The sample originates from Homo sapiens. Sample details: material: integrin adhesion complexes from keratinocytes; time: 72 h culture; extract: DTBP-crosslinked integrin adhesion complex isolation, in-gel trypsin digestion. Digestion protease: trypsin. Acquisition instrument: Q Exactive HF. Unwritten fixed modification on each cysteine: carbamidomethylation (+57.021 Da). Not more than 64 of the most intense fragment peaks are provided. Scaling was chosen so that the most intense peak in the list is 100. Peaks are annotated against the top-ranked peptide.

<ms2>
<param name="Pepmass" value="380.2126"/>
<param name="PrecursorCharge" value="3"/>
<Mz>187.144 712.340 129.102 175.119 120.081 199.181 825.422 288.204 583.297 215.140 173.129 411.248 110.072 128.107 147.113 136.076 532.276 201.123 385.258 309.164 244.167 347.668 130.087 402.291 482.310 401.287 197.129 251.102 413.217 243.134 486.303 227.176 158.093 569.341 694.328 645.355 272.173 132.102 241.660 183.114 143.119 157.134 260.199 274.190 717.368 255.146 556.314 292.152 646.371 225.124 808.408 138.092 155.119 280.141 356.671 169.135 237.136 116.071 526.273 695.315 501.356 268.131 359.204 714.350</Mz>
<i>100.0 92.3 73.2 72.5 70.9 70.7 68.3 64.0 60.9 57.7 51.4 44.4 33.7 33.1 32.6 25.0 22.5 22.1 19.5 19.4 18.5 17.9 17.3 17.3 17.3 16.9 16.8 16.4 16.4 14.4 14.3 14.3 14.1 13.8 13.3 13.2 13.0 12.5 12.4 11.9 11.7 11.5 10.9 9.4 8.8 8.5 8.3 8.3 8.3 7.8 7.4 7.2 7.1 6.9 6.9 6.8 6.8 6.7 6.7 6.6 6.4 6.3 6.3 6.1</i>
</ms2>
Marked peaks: 110.07 imm(H), 158.09 y1-NH3, 173.13 a2, 175.12 y1, 183.11 b2-H2O, 201.12 b2, 274.19 y2, 292.15 y5 2+, 347.67 y6-H2O 2+, 356.67 y6 2+, 411.25 y3, 413.22 y7 2+, 526.27 y4, 583.30 y5, 694.33 y6-H2O, 695.32 y6-NH3, 712.34 y6, 808.41 y7-NH3, 825.42 y7
Peptide: VTLLEGDHVR
How sure: 0.99
Formula: C49H83N15O16; Calculated monoisotopic mass: 1137.6142 Da; Intensity explained: 37%; Cleavages seen: 8 of 9; Protein: Cold shock domain-containing protein E1 (CSDE1, O75534); Position in protein: 308-317; Protein's organism: Homo sapiens; Observed mass: 1137.616 Da